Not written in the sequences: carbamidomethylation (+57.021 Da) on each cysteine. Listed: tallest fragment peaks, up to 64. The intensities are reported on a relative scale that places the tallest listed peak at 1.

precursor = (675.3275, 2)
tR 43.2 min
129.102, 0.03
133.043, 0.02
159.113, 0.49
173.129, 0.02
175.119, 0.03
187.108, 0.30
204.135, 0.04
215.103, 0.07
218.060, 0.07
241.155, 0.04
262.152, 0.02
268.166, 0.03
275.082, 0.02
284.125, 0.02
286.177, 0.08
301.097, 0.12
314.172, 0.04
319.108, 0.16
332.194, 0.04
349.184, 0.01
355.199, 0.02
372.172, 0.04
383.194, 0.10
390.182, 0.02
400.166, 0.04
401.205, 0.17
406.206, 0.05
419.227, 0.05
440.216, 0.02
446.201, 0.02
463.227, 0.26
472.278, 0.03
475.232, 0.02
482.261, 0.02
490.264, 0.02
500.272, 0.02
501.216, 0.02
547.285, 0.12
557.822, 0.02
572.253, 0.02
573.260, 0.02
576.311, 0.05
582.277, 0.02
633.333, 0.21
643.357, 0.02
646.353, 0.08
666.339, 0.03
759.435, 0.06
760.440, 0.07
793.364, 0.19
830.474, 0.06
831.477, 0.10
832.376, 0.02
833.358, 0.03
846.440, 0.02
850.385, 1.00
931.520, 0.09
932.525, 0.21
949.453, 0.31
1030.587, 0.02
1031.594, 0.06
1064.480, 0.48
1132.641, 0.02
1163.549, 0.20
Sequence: SVVDVGCGIGGSSR (prob. 99%)
Mods: only the fixed ones
Mass error: -0.0 ppm
Matched intensity: 71%
Organism: Pisum sativum
Interpreted peaks:
133.04	imm(C(cam))
159.11	a2
175.12	y1
187.11	b2
215.10	int VD
262.15	y2
268.17	b3-18
275.08	int GCG
286.18	b3
314.17	int VVD
349.18	y3
383.19	b4-18
401.21	b4
406.21	y4
446.20	y5-17
463.23	y5
472.28	a5
475.23	y10^2
482.26	b5-18
500.27	b5
576.31	y6
582.28	y12^2
633.33	y7
793.36	y8
832.38	y9-18
833.36	y9-17
850.39	y9
949.45	y10
1064.48	y11
1163.55	y12
Further peaks fit a co-eluting peptide: CGTVTALVGASGAGK/2 at m/z 674.85, with y2 204.14, b2 218.06, b3 319.11, y4 332.19, y5 419.23, y6 490.26, y7 547.29, y8 646.35, y9 759.44, y10 830.47, y11 931.52, y12 1030.59

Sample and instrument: The sample under study is from Lathyrus oleraceus. Sample details: material: chloroplast membrane fraction; extract: sucrose gradient membrane fraction, in-gel tryptic digest. Protease for the digest: trypsin. Instrument | Orbitrap Eclipse.